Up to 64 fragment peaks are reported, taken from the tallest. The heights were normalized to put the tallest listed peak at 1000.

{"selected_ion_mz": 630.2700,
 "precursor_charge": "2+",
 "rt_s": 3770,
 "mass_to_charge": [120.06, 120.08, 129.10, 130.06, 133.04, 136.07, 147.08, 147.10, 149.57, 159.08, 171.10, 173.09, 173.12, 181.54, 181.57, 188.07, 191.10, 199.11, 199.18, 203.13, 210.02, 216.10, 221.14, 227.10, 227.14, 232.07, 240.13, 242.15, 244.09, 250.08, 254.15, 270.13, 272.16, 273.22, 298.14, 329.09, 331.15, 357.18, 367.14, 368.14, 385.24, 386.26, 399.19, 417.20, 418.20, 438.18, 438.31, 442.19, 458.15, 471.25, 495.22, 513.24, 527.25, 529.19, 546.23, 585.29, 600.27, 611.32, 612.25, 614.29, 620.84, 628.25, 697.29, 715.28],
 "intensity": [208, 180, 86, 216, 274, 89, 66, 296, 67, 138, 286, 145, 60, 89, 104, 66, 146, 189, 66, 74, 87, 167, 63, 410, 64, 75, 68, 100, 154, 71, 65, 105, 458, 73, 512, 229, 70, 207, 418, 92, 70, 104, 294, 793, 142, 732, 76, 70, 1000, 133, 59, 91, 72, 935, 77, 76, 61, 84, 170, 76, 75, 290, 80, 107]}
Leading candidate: [Gln->pyro-Glu]-QWC[Carbamidomethyl]AVSQPEAT, probability 99%
Modifications: cyclisation to pyroglutamate on the N-terminus and carbamidomethylation on C3
Calculated mass: 1258.5288 Da
Error: -2.7 ppm
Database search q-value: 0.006
Protein match: Lactotransferrin (LTF, P02788)
Protein positions: 26-36
Species: Homo sapiens
Annotated peaks:
b3 458.15
b4 529.19
y4 417.20
y4-H2O 399.19
b5 628.25
imm(C(cam)) 133.04
y1 120.06
y2 191.10
y2-H2O 173.09
b6 715.28
a2 270.13
y6-H2O 614.29
y5-H2O 527.25
internal SQPE 442.19

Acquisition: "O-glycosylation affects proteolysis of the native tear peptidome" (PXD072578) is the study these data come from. Source species: Homo sapiens. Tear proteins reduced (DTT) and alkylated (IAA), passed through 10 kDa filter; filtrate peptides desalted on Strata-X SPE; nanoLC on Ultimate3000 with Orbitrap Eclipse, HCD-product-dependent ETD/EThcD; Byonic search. Experimental condition: material: tear fluid; extract: endogenous peptides (10 kDa filtrate). Take into account that no protease digestion was applied to these peptides. Spectra were recorded on Orbitrap Eclipse using HCD fragmentation.